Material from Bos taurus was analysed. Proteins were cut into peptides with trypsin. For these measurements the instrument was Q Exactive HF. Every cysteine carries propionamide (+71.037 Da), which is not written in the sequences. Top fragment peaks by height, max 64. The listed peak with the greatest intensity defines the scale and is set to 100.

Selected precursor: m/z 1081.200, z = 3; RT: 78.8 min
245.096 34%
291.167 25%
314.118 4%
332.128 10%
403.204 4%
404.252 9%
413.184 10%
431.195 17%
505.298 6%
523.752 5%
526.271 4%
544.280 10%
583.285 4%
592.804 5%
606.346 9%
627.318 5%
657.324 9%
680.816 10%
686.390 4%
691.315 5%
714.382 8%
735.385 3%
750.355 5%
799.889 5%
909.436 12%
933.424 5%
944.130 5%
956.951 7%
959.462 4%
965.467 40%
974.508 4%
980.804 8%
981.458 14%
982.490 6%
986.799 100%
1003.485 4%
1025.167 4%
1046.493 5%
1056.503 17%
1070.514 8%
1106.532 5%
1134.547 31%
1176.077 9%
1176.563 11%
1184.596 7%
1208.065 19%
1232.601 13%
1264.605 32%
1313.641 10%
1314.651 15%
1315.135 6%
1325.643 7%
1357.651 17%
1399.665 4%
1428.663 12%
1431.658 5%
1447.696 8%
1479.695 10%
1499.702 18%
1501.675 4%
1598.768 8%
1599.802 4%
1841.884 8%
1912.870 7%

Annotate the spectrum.
- 291.167: y3
- 404.252: y4
- 505.298: y5
- 606.346: y6
- 735.385: y7
- 909.436: y8
- 1056.503: y9
- 1184.596: y10
- 592.804: y10 2+
- 1313.641: y11
- 657.324: y11 2+
- 1428.663: y12
- 1499.702: y13
- 750.355: y13 2+
- 1598.768: y14
- 799.889: y14 2+
- 956.951: y17 2+
- 1070.514: y19 2+
- 1134.547: y21 2+
- 1208.065: y22 2+
- 1264.605: y23 2+
- 1357.651: y25 2+
- 1479.695: y27 2+
- 986.799: y27 3+
- 714.382: b7
- 974.508: b9
- 1232.601: y23-CH4SO 2+
- 1447.696: y27-CH4SO 2+
- 686.390: a7
- 245.096: int(PM(+15.99))
- 314.118: int(PM(+15.99)S-H2O)
- 332.128: int(PM(+15.99)S)
- 431.195: int(PM(+15.99)SV)
- 544.280: int(PM(+15.99)SVL)
- 691.315: int(PM(+15.99)SVLM(+15.99))
- 1314.651: y11 isotope

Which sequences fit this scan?
1. LGIPM(+15.99)SVLM(+15.99)GANIANEVADEKFCETTIGSK (prob. 99%)